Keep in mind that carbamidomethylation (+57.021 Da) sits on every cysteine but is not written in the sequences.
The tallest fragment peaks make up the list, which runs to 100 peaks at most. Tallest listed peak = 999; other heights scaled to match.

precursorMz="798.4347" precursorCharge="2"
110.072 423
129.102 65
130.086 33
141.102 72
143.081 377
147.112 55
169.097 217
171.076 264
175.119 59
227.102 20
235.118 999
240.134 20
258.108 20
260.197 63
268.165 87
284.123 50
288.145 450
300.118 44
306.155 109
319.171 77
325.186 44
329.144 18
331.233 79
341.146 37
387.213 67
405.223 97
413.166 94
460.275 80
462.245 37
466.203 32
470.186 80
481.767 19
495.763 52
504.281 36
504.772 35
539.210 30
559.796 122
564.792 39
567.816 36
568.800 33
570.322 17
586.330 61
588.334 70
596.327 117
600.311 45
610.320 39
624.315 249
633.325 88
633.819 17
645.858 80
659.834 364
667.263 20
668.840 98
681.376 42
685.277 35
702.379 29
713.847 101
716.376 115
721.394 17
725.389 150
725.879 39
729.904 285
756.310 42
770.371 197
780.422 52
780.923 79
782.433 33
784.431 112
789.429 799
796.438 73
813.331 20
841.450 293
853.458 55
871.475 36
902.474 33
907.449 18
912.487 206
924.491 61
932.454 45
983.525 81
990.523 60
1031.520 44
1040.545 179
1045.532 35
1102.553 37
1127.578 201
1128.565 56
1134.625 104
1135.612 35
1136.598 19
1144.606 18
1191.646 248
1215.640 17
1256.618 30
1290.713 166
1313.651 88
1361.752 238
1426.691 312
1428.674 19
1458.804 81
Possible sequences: {"HPAVGPIQAHQEALK": 0.99}
Theoretical neutral mass: 1594.8580 Da; Share of listed intensity explained: 64%; Bonds covered: 13 of 14; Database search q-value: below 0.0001; Precursor neutral mass: 1594.855 Da
Assignments: 110.07 = immonium H | 129.10 = y1-H2O | 130.09 = y1-NH3 | 141.10 = int PA-CO | 147.11 = y1 | 169.10 = int PA | 235.12 = b2 | 258.11 = int QE | 260.20 = y2 | 268.17 = int PAV | 288.15 = b3-H2O | 306.16 = b3 | 325.19 = int PAVG | 329.14 = int QEA | 331.23 = y3 | 387.21 = b4-H2O | 405.22 = b4 | 460.28 = y4 | 462.25 = b5 | 466.20 = int AHQE | 495.76 = b10-H2O++ | 504.77 = b10++ | 559.80 = b11-H2O++ | 567.82 = y10++ | 568.80 = b11++ | 570.32 = y5-H2O | 588.33 = y5 | 596.33 = y11++ | 624.32 = b12-H2O++ | 633.33 = b12++ | 645.86 = y12++ | 659.83 = b13-H2O++ | 668.84 = b13++ | 681.38 = y13++ | 716.38 = b14-H2O++ | 721.39 = y14-NH3++ | 725.39 = y6 | 729.90 = y14++ | 782.43 = b8-H2O | 789.43 = parent-H2O++ | 796.44 = y7 | 871.48 = b9 | 924.49 = y8 | 990.52 = b10-H2O | 1134.63 = y10 | 1136.60 = b11 | 1191.65 = y11 | 1290.71 = y12 | 1361.75 = y13 | 1458.80 = y14

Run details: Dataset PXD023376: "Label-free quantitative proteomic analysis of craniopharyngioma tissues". The sample analysed here came from Homo sapiens. Sample details: material: tumor tissue; clinical group: papillary craniopharyngioma. The proteins underwent trypsin digestion. Data were collected with HCD fragmentation on Q Exactive Plus.